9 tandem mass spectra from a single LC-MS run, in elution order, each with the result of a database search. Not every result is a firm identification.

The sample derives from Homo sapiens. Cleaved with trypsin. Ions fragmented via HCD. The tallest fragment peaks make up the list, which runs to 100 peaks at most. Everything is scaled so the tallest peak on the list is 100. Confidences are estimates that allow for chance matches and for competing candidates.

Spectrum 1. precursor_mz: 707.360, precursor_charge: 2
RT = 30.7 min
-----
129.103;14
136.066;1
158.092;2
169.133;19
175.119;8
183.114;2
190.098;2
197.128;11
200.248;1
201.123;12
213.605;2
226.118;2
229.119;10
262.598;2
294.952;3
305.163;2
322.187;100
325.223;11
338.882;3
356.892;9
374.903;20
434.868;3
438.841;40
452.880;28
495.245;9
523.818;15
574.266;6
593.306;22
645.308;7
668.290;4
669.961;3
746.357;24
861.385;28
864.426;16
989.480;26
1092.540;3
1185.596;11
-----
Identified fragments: y1 +R (175.119), y2 +F (322.187), y4 +HD (574.266), y5 +A (645.308), y6 +T (746.357), y7 +D (861.385), y8 +K (989.480), y8++ (495.245), y10 +PV (1185.596), y10++ (593.306), b2 +VQ[+0.9840] (229.119), b10 (1092.540), y1-NH3 (158.092), y2-NH3 (305.163), a2 (201.123), internal-PV-CO (169.133), internal-PV (197.128), internal-PVK (325.223)
Peptide matches:
1. VQ[+0.9840]PVKDTAHDFR, 99%
Formula: C62H96N18O20
Bonds covered: 8 of 11
From protein: E3 ubiquitin-protein ligase TRIM35 (TRIM35, Q9UPQ4)
Residues: 134-145

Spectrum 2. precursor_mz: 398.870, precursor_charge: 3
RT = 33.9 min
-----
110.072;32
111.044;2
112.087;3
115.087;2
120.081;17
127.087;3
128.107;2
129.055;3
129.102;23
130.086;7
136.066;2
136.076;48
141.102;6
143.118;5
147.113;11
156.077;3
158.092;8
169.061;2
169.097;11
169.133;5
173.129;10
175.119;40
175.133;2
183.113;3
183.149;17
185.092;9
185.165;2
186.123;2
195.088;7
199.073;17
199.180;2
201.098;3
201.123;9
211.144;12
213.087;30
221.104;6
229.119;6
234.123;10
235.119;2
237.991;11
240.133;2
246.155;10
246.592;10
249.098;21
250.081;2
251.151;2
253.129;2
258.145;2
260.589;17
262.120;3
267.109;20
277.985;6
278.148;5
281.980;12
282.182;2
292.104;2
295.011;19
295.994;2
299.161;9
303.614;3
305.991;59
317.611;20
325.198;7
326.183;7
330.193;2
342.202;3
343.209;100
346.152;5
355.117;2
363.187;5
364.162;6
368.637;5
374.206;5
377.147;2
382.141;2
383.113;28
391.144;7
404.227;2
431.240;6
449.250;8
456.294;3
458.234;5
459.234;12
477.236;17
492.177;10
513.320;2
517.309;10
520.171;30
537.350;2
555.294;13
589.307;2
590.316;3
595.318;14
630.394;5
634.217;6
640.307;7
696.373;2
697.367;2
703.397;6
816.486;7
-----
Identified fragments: y1 +R (175.119), y2 +A (246.155), y3 +P (343.209), y4 +D (458.234), y5 +P (555.294), y5++ (278.148), b2 +EH (267.109), b3 +P (364.162), b5 +IY (640.307), y1-NH3 (158.092), y3-H2O (325.198), y3-NH3 (326.183), b2-H2O (249.098), b3-H2O (346.152), b4-H2O (459.234), internal-PIY (374.206), H immonium (110.072), R-NH3 immonium (112.087), Y immonium (136.076)
Peptide matches:
1. EHPIYPDPAR, 99%
Formula: C54H79N15O16
Bonds covered: 7 of 9
From protein: Activating molecule in BECN1-regulated autophagy protein 1 (AMBRA1, Q9C0C7)
Residues: 711-720

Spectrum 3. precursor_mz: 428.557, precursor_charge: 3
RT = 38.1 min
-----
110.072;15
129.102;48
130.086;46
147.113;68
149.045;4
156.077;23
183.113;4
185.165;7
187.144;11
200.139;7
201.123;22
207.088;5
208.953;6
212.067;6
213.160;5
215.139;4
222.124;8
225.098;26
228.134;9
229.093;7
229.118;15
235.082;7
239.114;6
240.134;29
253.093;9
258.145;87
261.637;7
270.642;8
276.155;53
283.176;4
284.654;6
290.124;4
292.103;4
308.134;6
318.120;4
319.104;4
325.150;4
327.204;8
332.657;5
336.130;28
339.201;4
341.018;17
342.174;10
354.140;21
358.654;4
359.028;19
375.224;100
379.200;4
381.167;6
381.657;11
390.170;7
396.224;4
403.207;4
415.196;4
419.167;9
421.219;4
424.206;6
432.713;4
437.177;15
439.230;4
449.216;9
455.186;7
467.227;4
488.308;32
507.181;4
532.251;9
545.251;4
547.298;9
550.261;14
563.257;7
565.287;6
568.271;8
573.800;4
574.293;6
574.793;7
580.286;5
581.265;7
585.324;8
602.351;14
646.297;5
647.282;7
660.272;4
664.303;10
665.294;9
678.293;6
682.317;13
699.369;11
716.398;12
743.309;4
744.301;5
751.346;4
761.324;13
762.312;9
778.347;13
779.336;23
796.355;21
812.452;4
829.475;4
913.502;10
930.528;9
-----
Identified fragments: y1 +K (147.113), y2 +E (276.155), y3 +V (375.224), y4 +L (488.308), y5 +N (602.351), y6 +N (716.398), y7 +L (829.475), y8 +T (930.528), b3 +TN[+0.9840]H (354.140), b4 +T (455.186), b5 +L (568.271), b6 +N (682.317), b7 +N (796.355), y1-H2O (129.102), y1-NH3 (130.086), y2-H2O (258.145), y5-NH3 (585.324), y6-NH3 (699.369), y7-NH3 (812.452), y8-NH3 (913.502), b3-H2O (336.130), b4-H2O (437.177), b5-H2O (550.261), b6-H2O (664.303), b6-NH3 (665.294), b6-H2O++ (332.657), b7-H2O (778.347), b7-NH3 (779.336), b7-NH3++ (390.170), internal-LV-CO (185.165), internal-TL-CO (187.144), internal-LN-CO (200.139), internal-VE-CO (201.123), internal-LV (213.160), internal-TL (215.139), internal-N[+0.9840]H-CO (225.098), internal-LN (228.134), internal-NN (229.093), internal-VE (229.118), internal-HT (239.114), internal-N[+0.9840]H (253.093), internal-NLV (327.204), internal-LNN (342.174), internal-N[+0.9840]HTL (467.227), H immonium (110.072)
Peptide matches:
1. TN[+0.9840]HTLNNLVEK, 99%
Formula: C54H90N16O20
Bonds covered: 8 of 10
From protein: E3 ubiquitin-protein ligase TRIM35 (TRIM35, Q9UPQ4)
Residues: 71-81

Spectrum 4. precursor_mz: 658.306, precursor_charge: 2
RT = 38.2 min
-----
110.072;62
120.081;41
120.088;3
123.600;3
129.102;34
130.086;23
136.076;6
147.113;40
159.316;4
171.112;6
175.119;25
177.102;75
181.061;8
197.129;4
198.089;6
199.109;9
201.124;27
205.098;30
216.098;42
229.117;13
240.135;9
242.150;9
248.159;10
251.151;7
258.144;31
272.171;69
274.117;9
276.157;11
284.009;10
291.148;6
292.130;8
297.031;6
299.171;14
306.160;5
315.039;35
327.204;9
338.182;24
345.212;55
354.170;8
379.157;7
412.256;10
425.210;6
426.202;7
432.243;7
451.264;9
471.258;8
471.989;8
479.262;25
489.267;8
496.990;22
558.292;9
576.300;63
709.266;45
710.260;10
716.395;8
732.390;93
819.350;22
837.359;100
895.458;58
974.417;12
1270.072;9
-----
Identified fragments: y1 +K (147.113), y2 +T (248.159), y3 +P (345.212), y4 +S (432.243), y5 +G (489.267), y6 +S (576.300), y7++ +V (338.182), y8 +G (732.390), y9 +Y (895.458), b2 +GF (205.098), b3 +S (292.130), y1-H2O (129.102), y1-NH3 (130.086), y3-H2O (327.204), y5-H2O (471.258), y6-H2O (558.292), b3-H2O (274.117), a2 (177.102), internal-PT-CO (171.112), internal-PT (199.109), F immonium (120.081), Y immonium (136.076)
Peptide matches:
1. GFSQ[+0.9840]YGVSGSPTK, 60%
2. GFSQYGVSGSPTK as its M+1 isotope, 30%
From protein: GATOR2 complex protein MIOS (MIOS, Q9NXC5)
Residues: 757-769

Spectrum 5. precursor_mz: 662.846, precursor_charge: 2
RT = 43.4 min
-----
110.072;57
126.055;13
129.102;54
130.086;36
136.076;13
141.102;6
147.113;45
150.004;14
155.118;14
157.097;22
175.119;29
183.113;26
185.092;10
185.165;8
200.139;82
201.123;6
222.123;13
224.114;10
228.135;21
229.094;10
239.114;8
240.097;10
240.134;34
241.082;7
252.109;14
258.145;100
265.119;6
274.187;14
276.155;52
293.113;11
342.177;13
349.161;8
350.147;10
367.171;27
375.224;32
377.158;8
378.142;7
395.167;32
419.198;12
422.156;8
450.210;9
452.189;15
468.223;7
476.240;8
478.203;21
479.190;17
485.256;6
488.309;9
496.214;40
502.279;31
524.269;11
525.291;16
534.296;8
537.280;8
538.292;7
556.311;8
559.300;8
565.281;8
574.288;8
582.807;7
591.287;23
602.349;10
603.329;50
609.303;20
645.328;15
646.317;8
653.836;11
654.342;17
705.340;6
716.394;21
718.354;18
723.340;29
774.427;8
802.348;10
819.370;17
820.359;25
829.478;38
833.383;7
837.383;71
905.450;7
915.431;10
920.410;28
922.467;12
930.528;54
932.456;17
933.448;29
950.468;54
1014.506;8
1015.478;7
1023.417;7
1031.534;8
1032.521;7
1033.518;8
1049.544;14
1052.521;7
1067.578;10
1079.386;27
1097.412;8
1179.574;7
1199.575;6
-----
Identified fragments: y1 +K (147.113), y2 +E (276.155), y3 +V (375.224), y4 +L (488.309), y5 +N (602.349), y6 +N (716.394), y7 +L (829.478), y8 +T (930.528), y9 +H (1067.578), y9++ (534.296), b3 +[+42.0106]-TNH (395.167), b4 +T (496.214), b5 +L (609.303), b6 +N (723.340), b7 +N (837.383), b7++ (419.198), b8 +L (950.468), b9 +V (1049.544), y1-H2O (129.102), y1-NH3 (130.086), y2-H2O (258.145), y9-H2O++ (525.291), y10-NH3++ (582.807), b2-H2O (240.097), b2-NH3 (241.082), b3-H2O (377.158), b3-NH3 (378.142), b4-H2O (478.203), b4-NH3 (479.190), b5-H2O (591.287), b7-H2O (819.370), b7-NH3 (820.359), b8-H2O (932.456), b8-NH3 (933.448), b9-H2O (1031.534), b9-NH3 (1032.521), a3 (367.171), a4 (468.223), prec-H2O++ (653.836), internal-LN-CO (200.139), internal-NH-CO (224.114), internal-LN (228.135), internal-NN (229.094), internal-HT (239.114), internal-NH (252.109), internal-LNN (342.177), H immonium (110.072), prec-H2O++ 13C (654.342), b9-NH3 13C (1033.518)
Peptide matches:
1. [+42.0106]-TNHTLNNLVEK, 99%
Formula: C56H93N17O20
Bonds covered: 9 of 10
From protein: E3 ubiquitin-protein ligase TRIM35 (TRIM35, Q9UPQ4)
Residues: 71-81

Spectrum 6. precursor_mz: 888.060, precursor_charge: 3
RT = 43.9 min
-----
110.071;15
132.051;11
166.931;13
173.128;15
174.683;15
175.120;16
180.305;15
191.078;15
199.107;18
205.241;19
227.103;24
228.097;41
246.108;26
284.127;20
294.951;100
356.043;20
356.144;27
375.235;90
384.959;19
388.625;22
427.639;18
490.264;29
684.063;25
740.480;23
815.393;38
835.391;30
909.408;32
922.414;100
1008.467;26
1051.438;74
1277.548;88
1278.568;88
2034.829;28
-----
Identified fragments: y1 +R (175.120), y3 +SL (375.235), y4 +D (490.264), y7 +SEE (835.391), y8 +S (922.414), y9 +E (1051.438), y11 +PE (1277.548), b3 +SGT (246.108), y23-H2O++ (1278.568), b3-H2O (228.097), internal-PE-CO (199.107), internal-PE (227.103), internal-PEE (356.144), H immonium (110.071)
Peptide matches:
1. SGTVSQEALHQDMPEESSEEDSLR as its M+1 isotope, 90%
Formula: C106H169N31O47S
Bonds covered: 8 of 23
From protein: Activating molecule in BECN1-regulated autophagy protein 1 (AMBRA1, Q9C0C7)
Residues: 667-690

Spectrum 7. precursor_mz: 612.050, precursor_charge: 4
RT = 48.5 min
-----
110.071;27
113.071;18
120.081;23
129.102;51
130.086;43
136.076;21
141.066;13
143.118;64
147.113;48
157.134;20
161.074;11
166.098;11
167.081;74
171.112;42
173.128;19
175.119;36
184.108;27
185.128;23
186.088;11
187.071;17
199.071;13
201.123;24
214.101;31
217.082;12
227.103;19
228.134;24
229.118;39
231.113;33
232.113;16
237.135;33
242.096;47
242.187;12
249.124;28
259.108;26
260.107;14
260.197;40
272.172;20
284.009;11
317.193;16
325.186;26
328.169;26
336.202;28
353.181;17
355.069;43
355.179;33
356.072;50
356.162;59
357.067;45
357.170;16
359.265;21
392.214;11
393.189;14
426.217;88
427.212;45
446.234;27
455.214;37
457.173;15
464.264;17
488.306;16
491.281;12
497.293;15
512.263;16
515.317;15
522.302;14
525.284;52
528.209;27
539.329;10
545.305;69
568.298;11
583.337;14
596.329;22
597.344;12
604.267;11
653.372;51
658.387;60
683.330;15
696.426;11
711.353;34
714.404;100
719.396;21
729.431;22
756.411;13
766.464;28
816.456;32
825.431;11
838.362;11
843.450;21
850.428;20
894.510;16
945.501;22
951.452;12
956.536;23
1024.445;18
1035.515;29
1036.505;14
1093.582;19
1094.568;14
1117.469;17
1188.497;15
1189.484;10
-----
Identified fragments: y1 +K (147.113), y2 +L (260.197), y3 +V (359.265), y4 +E (488.306), y6 +PE (714.404), y7 +E (843.450), y8 +L (956.536), y9 +H (1093.582), y16++ (951.452), y18++ +AV (1036.505), b2 +QM (260.107), y1-H2O (129.102), y1-NH3 (130.086), y2-H2O (242.187), y7-H2O (825.431), b2-H2O (242.096), b3-H2O (355.179), b3-NH3 (356.162), b4-H2O (426.217), b5-H2O (525.284), b6-H2O (596.329), b7-H2O (711.353), a2 (232.113), internal-PEEV (455.214), internal-PEEVL (568.298), H immonium (110.071)
Peptide matches:
1. QMIAVADENQNHHLEPEEVLK as its M+1 isotope, 85%
Formula: C104H166N30O36S
Bonds covered: 11 of 20
From protein: 45 kDa calcium-binding protein (SDF4, Q9BRK5)
Residues: 321-341

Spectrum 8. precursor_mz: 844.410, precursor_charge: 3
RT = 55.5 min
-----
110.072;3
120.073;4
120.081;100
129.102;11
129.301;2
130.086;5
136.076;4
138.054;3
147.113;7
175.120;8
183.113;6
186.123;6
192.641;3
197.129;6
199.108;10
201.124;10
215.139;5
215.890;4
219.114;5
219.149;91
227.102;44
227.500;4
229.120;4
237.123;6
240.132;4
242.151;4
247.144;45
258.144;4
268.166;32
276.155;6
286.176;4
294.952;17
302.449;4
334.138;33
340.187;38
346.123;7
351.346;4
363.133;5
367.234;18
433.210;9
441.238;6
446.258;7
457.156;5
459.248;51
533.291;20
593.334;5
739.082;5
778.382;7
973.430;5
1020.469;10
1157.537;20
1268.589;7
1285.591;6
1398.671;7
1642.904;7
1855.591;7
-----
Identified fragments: y1 +K (147.113), y2 +E (276.155), y4 +GL (446.258), y5 +S (533.291), y7 +NM (778.382), y9 +NQ (1020.469), y10 +H (1157.537), y11 +Q (1285.591), y12 +L (1398.671), b2 +VF (247.144), b4 +AD (433.210), y1-H2O (129.102), y1-NH3 (130.086), y2-H2O (258.144), y11-NH3 (1268.589), a2 (219.149), internal-DI-CO (201.124), internal-FA (219.114), internal-DI (229.120), internal-IQ (242.151), internal-FAD (334.138), internal-SEE (346.123), H immonium (110.072), F immonium (120.081)
Peptide matches:
1. VFADIQSEEILQHNQNMSGLEK as its M+1 isotope, 75%
2. VFADIQ[+0.9840]SEEILQHNQNMSGLEK, 10%
From protein: Breast cancer type 2 susceptibility protein (BRCA2, P51587)
Residues: 1920-1941

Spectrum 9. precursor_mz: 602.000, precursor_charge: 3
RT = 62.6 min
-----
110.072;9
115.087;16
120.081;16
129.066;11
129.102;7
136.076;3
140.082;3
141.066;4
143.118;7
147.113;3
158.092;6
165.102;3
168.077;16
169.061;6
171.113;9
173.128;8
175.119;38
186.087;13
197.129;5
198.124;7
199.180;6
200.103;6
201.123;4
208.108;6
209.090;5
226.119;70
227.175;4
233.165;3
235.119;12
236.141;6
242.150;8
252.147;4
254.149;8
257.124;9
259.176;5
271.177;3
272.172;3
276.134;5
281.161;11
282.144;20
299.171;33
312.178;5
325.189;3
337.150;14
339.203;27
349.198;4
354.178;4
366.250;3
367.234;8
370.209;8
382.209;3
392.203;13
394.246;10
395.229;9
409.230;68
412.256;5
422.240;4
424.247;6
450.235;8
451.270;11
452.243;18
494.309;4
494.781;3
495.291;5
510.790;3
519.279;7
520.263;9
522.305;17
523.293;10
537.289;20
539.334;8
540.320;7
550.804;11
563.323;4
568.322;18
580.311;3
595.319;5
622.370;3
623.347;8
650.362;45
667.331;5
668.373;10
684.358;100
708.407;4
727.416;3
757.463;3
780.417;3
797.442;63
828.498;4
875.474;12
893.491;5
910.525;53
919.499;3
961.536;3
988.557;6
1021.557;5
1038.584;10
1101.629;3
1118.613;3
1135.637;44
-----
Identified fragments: y1 +R (175.119), y2 +H (312.178), y3 +P (409.230), y4 +Q (537.289), y5 +F (684.358), y6 +I (797.442), y7 +L (910.525), y8 +Q (1038.584), y9 +P (1135.637), y9++ (568.322), b2 +QG (186.087), b3 +I (299.171), b4 +L (412.256), b6 +GA (540.320), b7 +Q (668.373), b9 +PQ (893.491), y3-NH3 (392.203), y4-H2O (519.279), y4-NH3 (520.263), y5-NH3 (667.331), y6-NH3 (780.417), y8-NH3 (1021.557), y9-NH3 (1118.613), b2-H2O (168.077), b2-NH3 (169.061), b3-H2O (281.161), b3-NH3 (282.144), b4-H2O (394.246), b4-NH3 (395.229), b5-H2O (451.270), b6-H2O (522.305), b7-H2O (650.362), b9-H2O (875.474), b10-H2O (988.557), a2 (158.092), a3 (271.177), internal-GA (129.066), internal-GI-CO (143.118), internal-GI (171.113), internal-QP-CO (198.124), internal-IL-CO (199.180), internal-AQ (200.103), internal-QP (226.119), internal-IL (227.175), internal-PH (235.119), internal-QL (242.150), internal-GAQ (257.124), internal-FQ (276.134), internal-PQL (339.203), internal-QPQ (354.178), internal-LGAQ (370.209), internal-PQLIFQ (727.416), H immonium (110.072), F immonium (120.081)
Peptide matches:
1. QGILGAQPQLIFQPHR as its M+1 isotope, 90%
Formula: C82H131N25O21
Bonds covered: 13 of 15
From protein: Cell cycle and apoptosis regulator protein 2 (CCAR2, Q8N163)
Residues: 139-154